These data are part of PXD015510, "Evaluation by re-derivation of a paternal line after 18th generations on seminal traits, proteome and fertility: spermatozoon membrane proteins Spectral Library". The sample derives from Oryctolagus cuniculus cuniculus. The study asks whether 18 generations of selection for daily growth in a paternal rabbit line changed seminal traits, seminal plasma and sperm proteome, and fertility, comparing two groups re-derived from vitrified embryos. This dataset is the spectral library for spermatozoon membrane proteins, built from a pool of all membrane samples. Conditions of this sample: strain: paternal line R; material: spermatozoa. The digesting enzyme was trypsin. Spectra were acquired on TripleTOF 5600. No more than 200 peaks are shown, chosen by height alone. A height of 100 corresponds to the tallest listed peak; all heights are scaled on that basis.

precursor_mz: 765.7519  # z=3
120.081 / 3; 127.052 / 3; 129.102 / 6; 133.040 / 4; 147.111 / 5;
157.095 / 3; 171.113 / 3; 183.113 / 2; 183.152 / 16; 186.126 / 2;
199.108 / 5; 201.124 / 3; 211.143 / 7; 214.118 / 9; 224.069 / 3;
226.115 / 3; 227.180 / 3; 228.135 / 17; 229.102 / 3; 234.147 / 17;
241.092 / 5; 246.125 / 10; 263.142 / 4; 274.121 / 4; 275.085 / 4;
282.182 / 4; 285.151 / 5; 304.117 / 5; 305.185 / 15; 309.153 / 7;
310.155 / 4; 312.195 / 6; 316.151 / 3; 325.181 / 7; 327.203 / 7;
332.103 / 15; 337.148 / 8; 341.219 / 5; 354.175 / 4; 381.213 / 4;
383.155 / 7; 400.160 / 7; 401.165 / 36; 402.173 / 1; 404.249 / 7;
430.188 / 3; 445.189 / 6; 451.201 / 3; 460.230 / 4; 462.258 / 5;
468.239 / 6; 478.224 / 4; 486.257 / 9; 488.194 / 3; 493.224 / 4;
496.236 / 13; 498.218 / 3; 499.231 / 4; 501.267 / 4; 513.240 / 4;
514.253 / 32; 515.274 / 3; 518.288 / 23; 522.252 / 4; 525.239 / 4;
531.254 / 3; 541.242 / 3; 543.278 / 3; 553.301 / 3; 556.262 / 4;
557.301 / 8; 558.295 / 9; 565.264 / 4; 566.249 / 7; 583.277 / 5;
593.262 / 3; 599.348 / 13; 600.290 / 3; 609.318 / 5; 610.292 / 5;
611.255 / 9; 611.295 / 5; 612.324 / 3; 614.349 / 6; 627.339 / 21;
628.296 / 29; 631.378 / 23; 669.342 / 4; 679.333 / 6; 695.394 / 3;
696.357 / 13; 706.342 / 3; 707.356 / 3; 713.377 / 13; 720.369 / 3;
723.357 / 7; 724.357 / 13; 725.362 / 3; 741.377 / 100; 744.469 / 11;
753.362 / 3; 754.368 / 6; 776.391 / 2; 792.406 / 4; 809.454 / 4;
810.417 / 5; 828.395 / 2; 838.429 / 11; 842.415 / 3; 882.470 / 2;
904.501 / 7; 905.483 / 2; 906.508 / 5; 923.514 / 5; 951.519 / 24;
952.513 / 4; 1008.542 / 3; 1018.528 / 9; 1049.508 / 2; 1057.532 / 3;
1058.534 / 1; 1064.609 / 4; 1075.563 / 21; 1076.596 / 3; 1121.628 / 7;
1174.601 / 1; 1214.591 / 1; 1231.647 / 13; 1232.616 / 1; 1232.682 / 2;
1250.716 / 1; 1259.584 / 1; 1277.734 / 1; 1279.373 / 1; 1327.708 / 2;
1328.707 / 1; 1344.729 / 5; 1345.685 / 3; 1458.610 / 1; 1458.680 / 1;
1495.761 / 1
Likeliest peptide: LPTSDLNPILGVGNC(cam)ILNVASK
ID confidence: secure
Other candidates: nothing close
Modifications: carbamidomethylation on C15
Chemical formula: C100H171N27O32S
Error: +1.5 ppm
Share of listed intensity explained: 62%
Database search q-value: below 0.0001
Observed mass: 2294.234 Da
Residues the ladder does not order: L1-P2, S4-D5
Fragment assignments:
  129.102 y1-H2O
  147.111 y1
  171.113 internal LG
  183.152 a2
  186.126 internal NV-CO
  199.108 internal PT
  211.143 b2
  214.118 internal NV
  228.135 internal LN
  234.147 y2
  274.121 internal C(cam)I
  304.117 internal TSD
  305.185 y3
  312.195 b3
  316.151 internal SDL
  327.203 internal LNV
  332.103 internal GNC(cam)
  341.219 internal ILN
  381.213 b4-H2O
  401.165 internal PTSD
  402.173 internal PTSD isotope
  404.249 y4
  445.189 internal GNC(cam)I
  486.257 a5
  496.236 b5-H2O
  501.267 y5-NH3
  514.253 b5
  518.288 y5
  609.318 b6-H2O
  614.349 y6-NH3
  627.339 b6
  628.296 internal PTSDLN
  631.378 y6
  723.357 b7-H2O
  724.357 b7-NH3
  725.362 b7-NH3 isotope
  741.377 b7
  744.469 y7
  838.429 b8
  904.501 y8
  951.519 b9
  1018.528 y9
  1057.532 y10-H2O
  1058.534 y10-H2O isotope
  1064.609 b10
  1075.563 y10
  1121.628 b11
  1231.647 y12
  1277.734 b13
  1327.708 y13-NH3
  1328.707 y13-NH3 isotope
  1344.729 y13